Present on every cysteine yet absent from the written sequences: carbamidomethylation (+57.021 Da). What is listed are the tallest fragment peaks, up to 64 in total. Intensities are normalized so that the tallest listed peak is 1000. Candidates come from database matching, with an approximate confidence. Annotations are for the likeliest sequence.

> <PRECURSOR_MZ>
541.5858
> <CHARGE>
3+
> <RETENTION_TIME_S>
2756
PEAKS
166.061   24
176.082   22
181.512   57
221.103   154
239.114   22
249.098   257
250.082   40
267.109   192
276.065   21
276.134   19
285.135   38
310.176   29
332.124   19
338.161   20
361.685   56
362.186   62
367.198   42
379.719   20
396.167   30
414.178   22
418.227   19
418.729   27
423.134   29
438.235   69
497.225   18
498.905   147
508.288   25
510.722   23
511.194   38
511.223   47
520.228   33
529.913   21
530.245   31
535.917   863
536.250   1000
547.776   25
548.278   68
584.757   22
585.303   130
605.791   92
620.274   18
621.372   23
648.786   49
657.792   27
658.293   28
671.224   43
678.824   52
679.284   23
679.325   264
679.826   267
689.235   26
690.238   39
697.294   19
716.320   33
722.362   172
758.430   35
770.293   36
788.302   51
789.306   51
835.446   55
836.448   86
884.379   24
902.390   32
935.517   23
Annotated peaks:
310.176 y2
367.198 y3
438.235 y4
585.303 y5
722.362 y6
361.685 y6 2+
835.446 y7
418.227 y7 2+
547.776 y9 2+
678.824 y11 2+
267.109 b2
414.178 b3
689.235 b5
788.302 b6
249.098 b2-H2O
396.167 b3-H2O
511.194 b4-H2O
671.224 b5-H2O
770.293 b6-H2O
510.722 b8-H2O 2+
239.114 a2
276.065 internal DC
276.134 internal FAG
285.135 internal HF
423.134 internal FDC
789.306 b6 isotope
Assignment: EHFDCVIHFAGYK (confident, 99%)
Chemical formula: C75H103N19O20S
Calculated mass: 1621.7347 Da
Mass error: +0.5 ppm
Explained intensity: 29%
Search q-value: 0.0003
From protein: UDP-glucose 4-epimerase (CHLRE_04g214502v5, A8J9S9)
Order taken from the database: E1-H2, Y12-K13

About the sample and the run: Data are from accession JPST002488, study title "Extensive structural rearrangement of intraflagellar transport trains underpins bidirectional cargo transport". The origin of the sample is Chlamydomonas reinhardtii. Sample conditions: strain: CC-4422 (dhc1b-3, mt+); genotype: dhc1b-3 temperature-sensitive dynein-2 heavy chain mutant; material: cilia; treatment: 34 °C for 10 hours, in situ DSSO cross-linking; medium: Tris-acetate-phosphate (TAP); extract: DSSO cross-linked peptides, size exclusion chromatography fraction; fraction: SEC B12. The protein sample was treated with trypsin for digestion. Acquisition instrument: Orbitrap Eclipse.